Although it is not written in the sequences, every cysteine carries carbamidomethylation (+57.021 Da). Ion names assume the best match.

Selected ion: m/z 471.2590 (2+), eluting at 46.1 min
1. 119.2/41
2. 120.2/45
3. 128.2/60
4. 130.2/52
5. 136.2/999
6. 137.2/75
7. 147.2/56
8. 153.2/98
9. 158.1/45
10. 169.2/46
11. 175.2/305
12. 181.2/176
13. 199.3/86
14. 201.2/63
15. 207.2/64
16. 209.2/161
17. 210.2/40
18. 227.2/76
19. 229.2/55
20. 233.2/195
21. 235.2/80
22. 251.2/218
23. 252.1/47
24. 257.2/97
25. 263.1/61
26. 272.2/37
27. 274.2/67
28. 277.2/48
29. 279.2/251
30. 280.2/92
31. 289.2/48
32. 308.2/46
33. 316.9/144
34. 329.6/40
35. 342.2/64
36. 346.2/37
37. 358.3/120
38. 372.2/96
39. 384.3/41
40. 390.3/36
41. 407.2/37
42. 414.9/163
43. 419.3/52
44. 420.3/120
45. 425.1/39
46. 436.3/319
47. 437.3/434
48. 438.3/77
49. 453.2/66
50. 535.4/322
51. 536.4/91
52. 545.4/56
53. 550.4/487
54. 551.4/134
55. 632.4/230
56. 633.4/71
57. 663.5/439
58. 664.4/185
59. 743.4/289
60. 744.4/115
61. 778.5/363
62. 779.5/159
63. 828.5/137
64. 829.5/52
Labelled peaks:
* 175.2 = y1
* 274.2 = y2
* 437.3 = y3
* 550.4 = y4
* 663.5 = y5
* 778.5 = y6
* 279.2 = b2
* 158.1 = y1-NH3
* 257.2 = y2-NH3
* 419.3 = y3-H2O
* 420.3 = y3-NH3
* 251.2 = a2
* 438.3 = y3 M+1
* 551.4 = y4 M+1
* 664.4 = y5 M+1
* 779.5 = y6 M+1
Peptide call: YDIIYVR
Match confidence: very high
Molecular formula: C45H68N10O12
Error: +1.7 ppm
Explained intensity: 39%
Bonds covered: 6 of 6
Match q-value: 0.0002
From protein: Uncharacterized protein (Tb04.1H19.1160, Q584C9)
Residues: 662-668
Neutral mass: 940.503 Da

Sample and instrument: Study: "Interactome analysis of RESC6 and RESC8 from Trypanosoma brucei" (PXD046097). The sample analysed here came from Trypanosoma brucei. Recorded for this sample: strain: procyclic form 29-13; material: mitochondrial extract; extract: streptavidin pulldown of biotinylated proteins; genotype: RESC6-TurboID, RESC14 RNAi. Protease for the digest: trypsin. Fragmentation was carried out by HCD, with Orbitrap Fusion Lumos as the instrument. MS2 resolution: low (0.5 m/z tolerance).